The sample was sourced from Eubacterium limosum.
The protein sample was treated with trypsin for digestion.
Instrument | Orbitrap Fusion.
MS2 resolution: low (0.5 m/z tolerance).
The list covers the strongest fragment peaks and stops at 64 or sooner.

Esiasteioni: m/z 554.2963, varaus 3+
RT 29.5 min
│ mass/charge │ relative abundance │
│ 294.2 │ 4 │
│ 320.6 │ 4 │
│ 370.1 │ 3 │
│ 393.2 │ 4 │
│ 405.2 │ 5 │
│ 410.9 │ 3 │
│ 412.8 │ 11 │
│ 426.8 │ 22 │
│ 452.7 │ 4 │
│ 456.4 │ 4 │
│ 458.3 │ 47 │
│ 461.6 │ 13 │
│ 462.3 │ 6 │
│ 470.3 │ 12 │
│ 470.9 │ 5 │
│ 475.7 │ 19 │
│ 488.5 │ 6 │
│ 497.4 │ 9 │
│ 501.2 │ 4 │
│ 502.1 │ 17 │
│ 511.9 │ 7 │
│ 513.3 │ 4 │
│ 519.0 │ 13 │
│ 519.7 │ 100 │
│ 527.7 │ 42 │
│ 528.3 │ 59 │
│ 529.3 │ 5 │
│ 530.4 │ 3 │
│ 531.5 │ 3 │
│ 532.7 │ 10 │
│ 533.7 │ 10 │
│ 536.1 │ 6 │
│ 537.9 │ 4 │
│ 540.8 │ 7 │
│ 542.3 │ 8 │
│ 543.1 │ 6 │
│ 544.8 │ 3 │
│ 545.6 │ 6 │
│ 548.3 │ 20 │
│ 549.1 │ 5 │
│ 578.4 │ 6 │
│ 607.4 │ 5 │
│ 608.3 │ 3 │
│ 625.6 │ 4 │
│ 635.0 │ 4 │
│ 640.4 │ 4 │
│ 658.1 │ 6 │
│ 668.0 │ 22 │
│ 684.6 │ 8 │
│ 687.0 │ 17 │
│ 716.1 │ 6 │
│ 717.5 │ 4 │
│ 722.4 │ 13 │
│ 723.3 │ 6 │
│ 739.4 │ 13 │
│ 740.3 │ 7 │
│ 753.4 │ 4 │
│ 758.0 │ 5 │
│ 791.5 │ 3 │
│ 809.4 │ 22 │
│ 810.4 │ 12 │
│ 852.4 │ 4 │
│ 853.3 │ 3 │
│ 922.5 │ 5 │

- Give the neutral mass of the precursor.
  The calculation (m/z − 1.00728) × 3 returns 1659.867 Da.

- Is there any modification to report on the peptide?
  Modifications to report: none.

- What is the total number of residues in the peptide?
  The peptide is 15 residues long.

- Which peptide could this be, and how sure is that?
  MVNHSVALSDTLVFK [0.99]

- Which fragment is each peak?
  527.7	b10++
426.8	b8++
809.4	y7
548.3	p-H2O+++
722.4	y6
519.0	b10-H2O++
739.4	b7
810.4	y7 iso1
470.3	b9++
497.4	y9++
740.3	b7 iso1
723.3	y6 iso1
922.5	y8
607.4	y5
294.2	y2
852.4	b8
393.2	y3

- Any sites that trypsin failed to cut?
  None.